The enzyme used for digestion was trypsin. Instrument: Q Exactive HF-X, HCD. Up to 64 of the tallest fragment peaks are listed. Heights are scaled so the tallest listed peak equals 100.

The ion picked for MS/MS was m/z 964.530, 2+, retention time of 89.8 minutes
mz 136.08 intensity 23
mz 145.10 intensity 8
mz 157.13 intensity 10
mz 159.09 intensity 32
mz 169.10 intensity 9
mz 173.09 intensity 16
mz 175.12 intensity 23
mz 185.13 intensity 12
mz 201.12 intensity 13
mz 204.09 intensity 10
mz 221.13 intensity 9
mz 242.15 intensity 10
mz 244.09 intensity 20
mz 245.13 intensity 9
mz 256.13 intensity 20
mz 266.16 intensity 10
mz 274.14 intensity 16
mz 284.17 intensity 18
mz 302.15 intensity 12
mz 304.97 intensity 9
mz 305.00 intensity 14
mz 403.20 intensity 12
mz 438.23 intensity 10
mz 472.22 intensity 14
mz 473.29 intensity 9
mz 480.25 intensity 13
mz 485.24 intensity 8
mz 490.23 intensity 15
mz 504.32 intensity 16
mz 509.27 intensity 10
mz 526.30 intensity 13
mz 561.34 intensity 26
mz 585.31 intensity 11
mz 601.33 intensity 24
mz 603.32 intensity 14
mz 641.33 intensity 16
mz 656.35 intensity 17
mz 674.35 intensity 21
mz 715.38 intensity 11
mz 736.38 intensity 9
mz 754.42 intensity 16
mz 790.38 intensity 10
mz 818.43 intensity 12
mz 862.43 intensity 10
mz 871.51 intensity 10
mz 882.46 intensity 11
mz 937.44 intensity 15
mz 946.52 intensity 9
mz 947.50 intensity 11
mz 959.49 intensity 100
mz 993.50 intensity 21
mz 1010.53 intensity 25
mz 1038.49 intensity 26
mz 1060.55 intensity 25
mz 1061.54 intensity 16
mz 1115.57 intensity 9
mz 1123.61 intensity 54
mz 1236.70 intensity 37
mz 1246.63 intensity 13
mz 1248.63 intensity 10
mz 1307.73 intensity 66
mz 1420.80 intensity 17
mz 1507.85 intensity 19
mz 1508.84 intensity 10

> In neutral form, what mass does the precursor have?
The value is 1927.045 Da, the product of (m/z − 1.00728) and 2.

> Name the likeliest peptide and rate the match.
TATFSIAILQQLDLEHK
Assignment confidence: almost certain, 99%

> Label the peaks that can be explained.
a2+ 145.10, internal IA-CO 157.13, b2+ 173.09, internal IA 185.13, internal SI 201.12, internal LQ 242.15, b3-H2O+ 256.13, y2-H2O+ 266.16, b3+ 274.14, y2+ 284.17, b4-H2O+ 403.20, internal QQLD 485.24, b5-H2O+ 490.23, y4-NH3+ 509.27, y4+ 526.30, b6-H2O+ 603.32, y5+ 641.33, b7-H2O+ 674.35, y6-H2O+ 736.38, y6+ 754.42, y7+ 882.46, y8-NH3+ 993.50, y8+ 1010.53, y9+ 1123.61, y10+ 1236.70, y11+ 1307.73, y12+ 1420.80, y13+ 1507.85

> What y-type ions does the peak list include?
y2, y4, y5, y6, y7, y8, y9, y10, y11, y12 and y13.

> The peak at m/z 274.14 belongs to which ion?
The ion b3+ accounts for m/z 274.14: the first 3 residues (TAT), charge 1+.

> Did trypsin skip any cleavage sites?
None were missed.

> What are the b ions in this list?
b2 and b3.